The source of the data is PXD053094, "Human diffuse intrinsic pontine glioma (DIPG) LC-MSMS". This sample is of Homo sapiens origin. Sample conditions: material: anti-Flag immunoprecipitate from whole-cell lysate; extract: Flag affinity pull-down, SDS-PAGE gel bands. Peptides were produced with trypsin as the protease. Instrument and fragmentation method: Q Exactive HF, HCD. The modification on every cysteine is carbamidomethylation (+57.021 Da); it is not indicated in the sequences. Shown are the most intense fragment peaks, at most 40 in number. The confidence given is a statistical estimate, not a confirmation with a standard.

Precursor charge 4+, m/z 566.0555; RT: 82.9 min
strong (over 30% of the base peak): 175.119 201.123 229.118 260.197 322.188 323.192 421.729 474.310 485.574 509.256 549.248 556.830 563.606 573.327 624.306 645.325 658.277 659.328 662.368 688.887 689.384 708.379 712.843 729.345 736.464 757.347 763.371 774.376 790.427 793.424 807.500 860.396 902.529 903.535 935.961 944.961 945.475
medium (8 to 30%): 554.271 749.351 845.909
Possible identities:
* EREENVKADVFHAYLSLLK, 99%
Formula: C102H161N27O31
Theoretical neutral mass: 2260.1852 Da
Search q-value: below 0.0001
From protein: Cullin-associated NEDD8-dissociated protein 1 (CAND1, Q86VP6)
Position in protein: 385-403
Annotated peaks:
260.197	y2
485.574	b12+++
509.256	b13+++
563.606	b14+++
573.327	y15+++
658.277	b5
659.328	b11++
688.887	y12++
689.384	y12++ 13C
736.464	y6
757.347	b6
763.371	b13++
807.500	y7
935.961	b16-H2O++
944.961	b16++